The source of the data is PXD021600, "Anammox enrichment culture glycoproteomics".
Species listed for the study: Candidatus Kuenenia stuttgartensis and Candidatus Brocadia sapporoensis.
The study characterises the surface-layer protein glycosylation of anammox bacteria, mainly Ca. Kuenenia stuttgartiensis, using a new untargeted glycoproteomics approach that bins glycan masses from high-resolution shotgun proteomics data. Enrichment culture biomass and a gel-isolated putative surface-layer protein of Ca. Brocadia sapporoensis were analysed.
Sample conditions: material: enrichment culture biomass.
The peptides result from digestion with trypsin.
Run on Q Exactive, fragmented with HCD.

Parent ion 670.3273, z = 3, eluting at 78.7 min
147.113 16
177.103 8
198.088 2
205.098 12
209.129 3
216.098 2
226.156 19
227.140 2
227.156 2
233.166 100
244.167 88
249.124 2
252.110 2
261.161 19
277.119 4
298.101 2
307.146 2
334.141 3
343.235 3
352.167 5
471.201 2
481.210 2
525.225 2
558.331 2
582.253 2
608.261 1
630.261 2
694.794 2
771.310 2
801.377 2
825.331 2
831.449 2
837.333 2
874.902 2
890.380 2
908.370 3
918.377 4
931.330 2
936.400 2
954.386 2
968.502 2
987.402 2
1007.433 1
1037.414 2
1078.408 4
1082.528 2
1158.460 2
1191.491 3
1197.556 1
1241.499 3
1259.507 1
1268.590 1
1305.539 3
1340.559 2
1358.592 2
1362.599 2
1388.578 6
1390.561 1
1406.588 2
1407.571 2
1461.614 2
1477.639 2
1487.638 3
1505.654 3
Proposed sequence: FIFGFEADNHC[Carbamidomethyl]INTVPK
P(correct): 0.99
Mods: carbamidomethylation on C11 | Error: +4.4 ppm | Explained intensity: 79% | Backbone bonds with an ion: 11 of 16 | Source protein: Nitrite oxidoreductase subunit A (narG, Q1PZD8) | Location: 1083-1099 | Protein's organism: Kuenenia stuttgartiensis | Neutral mass: 2007.960 Da | Order not fixed by the main ion series: F1-I2, G4-E6, C11-I12, N13-T14
Explained peaks:
m/z 147.11: y1
m/z 244.17: y2
m/z 343.24: y3
m/z 558.33: y5
m/z 831.45: y7
m/z 968.50: y8
m/z 1082.53: y9
m/z 1197.56: y10
m/z 1268.59: y11
m/z 801.38: y14^2
m/z 874.90: y15^2
m/z 261.16: b2
m/z 226.16: y2-18
m/z 227.14: y2-17
m/z 233.17: a2
m/z 177.10: internal FG-28
m/z 198.09: internal NT-18
m/z 205.10: internal FG
m/z 216.10: internal NT
m/z 249.12: internal FE-28
m/z 252.11: internal NH
m/z 277.12: internal FE
m/z 334.14: internal GFE
m/z 352.17: internal FGF
m/z 481.21: internal FGFE
m/z 525.23: internal NHC[Carbamidomethyl]I
m/z 227.16: y2-18 M+1